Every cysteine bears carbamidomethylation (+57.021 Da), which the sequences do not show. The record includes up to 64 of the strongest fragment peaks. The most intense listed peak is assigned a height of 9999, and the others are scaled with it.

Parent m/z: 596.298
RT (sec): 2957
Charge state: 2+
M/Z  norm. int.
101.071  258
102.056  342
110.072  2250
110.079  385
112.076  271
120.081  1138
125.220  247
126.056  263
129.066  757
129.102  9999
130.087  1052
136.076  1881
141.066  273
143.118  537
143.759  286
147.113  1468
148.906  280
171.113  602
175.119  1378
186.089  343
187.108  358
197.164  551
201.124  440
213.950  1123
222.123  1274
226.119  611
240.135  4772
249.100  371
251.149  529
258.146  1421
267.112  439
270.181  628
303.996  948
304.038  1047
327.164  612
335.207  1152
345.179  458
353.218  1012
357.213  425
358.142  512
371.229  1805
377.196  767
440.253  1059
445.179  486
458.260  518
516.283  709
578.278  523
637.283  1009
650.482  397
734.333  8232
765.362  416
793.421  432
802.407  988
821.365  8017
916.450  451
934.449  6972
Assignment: EKLSPMEMAR, 99%
Modifications: none
Cleavages seen: 6 of 9
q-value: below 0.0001
Observed mass: 1190.581 Da
Order not fixed by the main ion series: E1-K2, M6-E7, M8-A9
Fragment annotation: {"175.119": "y1+", "377.196": "y3+", "637.283": "y5+", "734.333": "y6+", "821.365": "y7+", "934.449": "y8+", "258.146": "b2+", "371.229": "b3+", "458.260": "b4+", "240.135": "b2-H2O+", "353.218": "b3-H2O+", "440.253": "b4-H2O+", "102.056": "a1+", "201.124": "int(LS)", "358.142": "int(PME)", "445.179": "int(SPME)"}

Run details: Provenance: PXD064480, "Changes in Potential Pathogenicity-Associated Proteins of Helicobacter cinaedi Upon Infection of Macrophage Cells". The sample material stems from Helicobacter cinaedi CCUG 18818 = ATCC BAA-847. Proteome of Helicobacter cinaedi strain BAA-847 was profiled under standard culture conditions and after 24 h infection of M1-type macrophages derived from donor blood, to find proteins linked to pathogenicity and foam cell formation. Recorded for this sample: strain: ATCC BAA-847. The digestion used trypsin. Instrument | Q Exactive HF.